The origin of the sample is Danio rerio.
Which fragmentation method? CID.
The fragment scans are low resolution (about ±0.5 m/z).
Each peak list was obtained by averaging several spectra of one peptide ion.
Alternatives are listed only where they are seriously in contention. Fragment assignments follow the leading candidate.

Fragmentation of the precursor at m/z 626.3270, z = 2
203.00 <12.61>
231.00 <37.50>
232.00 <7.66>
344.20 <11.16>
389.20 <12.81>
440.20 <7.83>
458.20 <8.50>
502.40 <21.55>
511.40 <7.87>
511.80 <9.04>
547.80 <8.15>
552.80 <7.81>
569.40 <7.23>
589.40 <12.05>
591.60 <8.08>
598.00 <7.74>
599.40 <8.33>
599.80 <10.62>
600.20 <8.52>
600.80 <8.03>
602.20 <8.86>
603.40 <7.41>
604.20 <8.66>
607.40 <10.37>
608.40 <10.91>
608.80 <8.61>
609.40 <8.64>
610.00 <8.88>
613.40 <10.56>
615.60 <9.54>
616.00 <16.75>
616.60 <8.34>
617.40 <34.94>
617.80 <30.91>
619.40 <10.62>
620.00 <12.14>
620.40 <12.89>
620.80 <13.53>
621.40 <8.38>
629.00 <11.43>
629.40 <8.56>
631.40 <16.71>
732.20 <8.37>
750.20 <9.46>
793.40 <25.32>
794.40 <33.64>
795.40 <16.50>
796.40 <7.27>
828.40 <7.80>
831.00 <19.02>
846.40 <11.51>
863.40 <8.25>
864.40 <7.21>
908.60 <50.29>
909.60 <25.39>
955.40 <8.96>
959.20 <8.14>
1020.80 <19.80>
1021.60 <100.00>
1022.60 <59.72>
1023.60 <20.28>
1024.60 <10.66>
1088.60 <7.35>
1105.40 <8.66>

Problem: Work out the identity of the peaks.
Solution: 389.20 (y3+), 502.40 (y4+), 631.40 (y5+), 794.40 (y6+), 908.60 (y7+), 1021.60 (y8+), 511.40 (y8++), 231.00 (b2+), 344.20 (b3+), 458.20 (b4+), 750.20 (b6+), 863.40 (b7+), 1105.40 (b9+), 613.40 (y5-H2O+), 440.20 (b4-H2O+), 604.20 (b5-NH3+), 732.20 (b6-H2O+), 846.40 (b7-NH3+), 1088.60 (b9-NH3+), 203.00 (a2+), 617.40 (parent-H2O++), 795.40 (y6+ iso1), 909.60 (y7+ iso1), 1022.60 (y8+ iso1)

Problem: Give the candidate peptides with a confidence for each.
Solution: TELNYEILEK
Conf.: 0.99